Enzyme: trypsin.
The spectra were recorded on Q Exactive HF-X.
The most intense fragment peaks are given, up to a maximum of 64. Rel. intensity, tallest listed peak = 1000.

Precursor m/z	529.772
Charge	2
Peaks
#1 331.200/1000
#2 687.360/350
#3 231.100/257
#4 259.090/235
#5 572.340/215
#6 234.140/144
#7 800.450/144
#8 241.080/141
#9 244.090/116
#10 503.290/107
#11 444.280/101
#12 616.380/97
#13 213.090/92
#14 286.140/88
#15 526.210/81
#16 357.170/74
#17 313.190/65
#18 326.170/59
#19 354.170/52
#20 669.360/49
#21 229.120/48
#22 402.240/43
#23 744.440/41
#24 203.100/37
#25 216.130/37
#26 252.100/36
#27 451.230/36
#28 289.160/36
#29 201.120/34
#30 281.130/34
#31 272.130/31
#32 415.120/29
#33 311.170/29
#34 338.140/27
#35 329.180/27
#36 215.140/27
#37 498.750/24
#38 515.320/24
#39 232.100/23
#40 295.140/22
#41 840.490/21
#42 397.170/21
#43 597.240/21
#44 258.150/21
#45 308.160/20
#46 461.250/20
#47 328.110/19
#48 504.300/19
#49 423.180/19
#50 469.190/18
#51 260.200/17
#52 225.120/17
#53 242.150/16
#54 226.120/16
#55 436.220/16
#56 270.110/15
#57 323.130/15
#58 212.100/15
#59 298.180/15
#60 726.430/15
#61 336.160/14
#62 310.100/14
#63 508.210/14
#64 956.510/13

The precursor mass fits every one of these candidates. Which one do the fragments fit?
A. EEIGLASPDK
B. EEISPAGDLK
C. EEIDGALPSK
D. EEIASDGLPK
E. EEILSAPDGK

C

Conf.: confident
Explained peaks: 331.200 = y3, 687.360 = y7, 231.100 = a2, 259.090 = b2, 572.340 = y6, 800.450 = y8, 241.080 = b2-18, 244.090 = DGA internal, 444.280 = y4, 286.140 = IDG internal, 526.210 = b5-18, 313.190 = y3-18, 354.170 = b3-18, 669.360 = y7-18, 229.120 = ID internal, 216.130 = y2-18, 515.320 = y5, 597.240 = b6-18, 469.190 = b4-18, 242.150 = GAL internal